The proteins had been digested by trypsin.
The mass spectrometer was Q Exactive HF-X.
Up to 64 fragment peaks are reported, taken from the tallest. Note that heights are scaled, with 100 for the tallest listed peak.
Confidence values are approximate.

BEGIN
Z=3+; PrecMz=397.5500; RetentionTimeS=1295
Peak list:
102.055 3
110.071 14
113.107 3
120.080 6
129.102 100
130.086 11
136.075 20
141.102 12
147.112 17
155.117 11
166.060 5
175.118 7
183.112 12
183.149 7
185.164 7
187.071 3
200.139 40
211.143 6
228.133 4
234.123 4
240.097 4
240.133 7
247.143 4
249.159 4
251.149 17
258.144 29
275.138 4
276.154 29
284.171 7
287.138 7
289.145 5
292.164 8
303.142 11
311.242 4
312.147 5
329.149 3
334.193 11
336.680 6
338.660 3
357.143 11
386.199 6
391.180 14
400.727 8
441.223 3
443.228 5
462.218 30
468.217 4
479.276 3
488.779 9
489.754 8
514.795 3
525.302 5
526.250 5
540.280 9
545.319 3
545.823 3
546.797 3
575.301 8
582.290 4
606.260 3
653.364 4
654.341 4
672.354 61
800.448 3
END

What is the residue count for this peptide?
The peptide has 10 residues.

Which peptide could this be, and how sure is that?
NLYKPLADEK (prob. 0.99)

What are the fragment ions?
Imm-E (102.055) | y1-H2O+ (129.102) | y1-NH3+ (130.086) | Imm-Y (136.075) | y1+ (147.112) | internal PL-CO (183.149) | internal AD (187.071) | a2+ (200.139) | internal PL (211.143) | b2+ (228.133) | y2-H2O+ (258.144) | y2+ (276.154) | internal YK (292.164) | y6++ (336.680) | y3+ (391.180) | y7++ (400.727) | y4+ (462.218) | internal PLADE (526.250) | y5+ (575.301) | y6-H2O+ (654.341) | y6+ (672.354) | y7+ (800.448)

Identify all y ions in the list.
y1, y2, y3, y4, y5, y6 and y7.

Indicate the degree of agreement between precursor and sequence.
The m/z should be 397.5520 in theory, so the error is -5.1 ppm.